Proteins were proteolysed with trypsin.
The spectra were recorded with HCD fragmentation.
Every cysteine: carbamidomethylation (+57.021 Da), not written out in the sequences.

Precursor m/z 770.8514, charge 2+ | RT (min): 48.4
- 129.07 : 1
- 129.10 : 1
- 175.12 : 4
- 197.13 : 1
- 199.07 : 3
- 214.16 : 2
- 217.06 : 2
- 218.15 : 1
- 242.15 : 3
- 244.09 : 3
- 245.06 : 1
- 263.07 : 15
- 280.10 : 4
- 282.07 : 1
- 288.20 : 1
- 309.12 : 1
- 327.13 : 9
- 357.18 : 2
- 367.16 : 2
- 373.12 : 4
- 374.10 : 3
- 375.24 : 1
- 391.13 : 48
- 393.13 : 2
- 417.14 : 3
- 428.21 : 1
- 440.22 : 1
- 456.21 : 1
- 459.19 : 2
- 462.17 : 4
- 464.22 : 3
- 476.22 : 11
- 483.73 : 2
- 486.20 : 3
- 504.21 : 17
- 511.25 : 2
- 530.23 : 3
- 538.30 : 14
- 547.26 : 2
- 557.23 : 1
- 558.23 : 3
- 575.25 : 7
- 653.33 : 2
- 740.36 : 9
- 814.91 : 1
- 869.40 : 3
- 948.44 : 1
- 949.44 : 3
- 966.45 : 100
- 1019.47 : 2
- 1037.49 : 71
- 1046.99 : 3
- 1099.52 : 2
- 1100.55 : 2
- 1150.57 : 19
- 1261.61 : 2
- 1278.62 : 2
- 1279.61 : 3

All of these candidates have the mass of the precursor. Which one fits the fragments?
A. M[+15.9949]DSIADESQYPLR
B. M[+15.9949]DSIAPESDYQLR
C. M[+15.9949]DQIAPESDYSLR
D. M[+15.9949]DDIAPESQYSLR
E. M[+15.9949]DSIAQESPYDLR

Pick C, M[+15.9949]DQIAPESDYSLR. Per candidate, the matched b and y ions number 4 for A, 4 for B, 15 for C, 6 for D and 5 for E.

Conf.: 99%
Fragment annotation:
y1: 175.12
b2-CH4SO: 199.07
int(QI-CO): 214.16
int(QI): 242.15
int(DQ): 244.09
b2-H2O: 245.06
b2: 263.07
y2: 288.20
b3-CH4SO: 327.13
int(DQI): 357.18
b3-H2O: 373.12
b3-NH3: 374.10
y3: 375.24
b3: 391.13
int(DQIA): 428.21
b4-CH4SO: 440.22
a4: 476.22
y8++: 483.73
b4-H2O: 486.20
b4: 504.21
b5-CH4SO: 511.25
y4: 538.30
a5: 547.26
b5-H2O: 557.23
b5-NH3: 558.23
b5: 575.25
y5: 653.33
y6: 740.36
y7: 869.40
y8-H2O: 948.44
y8: 966.45
y9-H2O: 1019.47
y9: 1037.49
y10: 1150.57
y11-NH3: 1261.61